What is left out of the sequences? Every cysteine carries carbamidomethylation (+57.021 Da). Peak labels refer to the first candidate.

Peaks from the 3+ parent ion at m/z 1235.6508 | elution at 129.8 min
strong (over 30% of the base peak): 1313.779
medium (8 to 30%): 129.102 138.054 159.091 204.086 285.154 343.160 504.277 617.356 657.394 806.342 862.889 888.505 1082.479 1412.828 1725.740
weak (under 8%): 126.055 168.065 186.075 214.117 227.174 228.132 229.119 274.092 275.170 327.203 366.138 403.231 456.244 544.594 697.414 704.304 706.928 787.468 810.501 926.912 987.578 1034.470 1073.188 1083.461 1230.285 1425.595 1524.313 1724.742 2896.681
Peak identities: 129.102 y1-H2O, 159.091 Imm-W, 214.117 b2, 227.174 int(LL), 228.132 int(QV), 229.119 int(DL), 275.170 y3, 285.154 b3, 327.203 int(PTK), 343.160 int(QVD), 403.231 y4, 456.244 int(LQVD), 504.277 y5, 617.356 y6, 657.394 y13++, 704.304 b13-H2O++, 706.928 y14++, 787.468 y8, 806.342 b14++, 862.889 b15++, 888.505 y9, 926.912 b16++, 987.578 y10, 1082.479 b10, 1313.779 y13, 1412.828 y14, 1425.595 b13, 1724.742 b15, 1725.740 b15 13C
Interpretation: VNAWTSGHNDQSQWLQVDLLVPTKVTGIITQGAK
Est. probability: 0.90
PTMs: none
Chemical formula: C165H262N46O51
Calculated mass: 3703.9322 Da
Error: -0.4 ppm
Backbone bonds with an ion: 16 of 33
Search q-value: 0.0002
From protein: EGF-like repeat and discoidin I-like domain-containing protein 3 (Edil3, O35474)
Position in protein: 364-397

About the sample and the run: The sample under study is from Mus musculus. Experimental condition: strain: RAW264.7; material: small extracellular vesicles from maturing osteoclasts; treatment: RANKL 100 ng/mL and M-CSF 10 ng/mL; medium: alpha-MEM with 10% FBS; extract: 100,000 g pellet, tryptic digest. Proteolytic enzyme: trypsin. Data acquired on Q Exactive.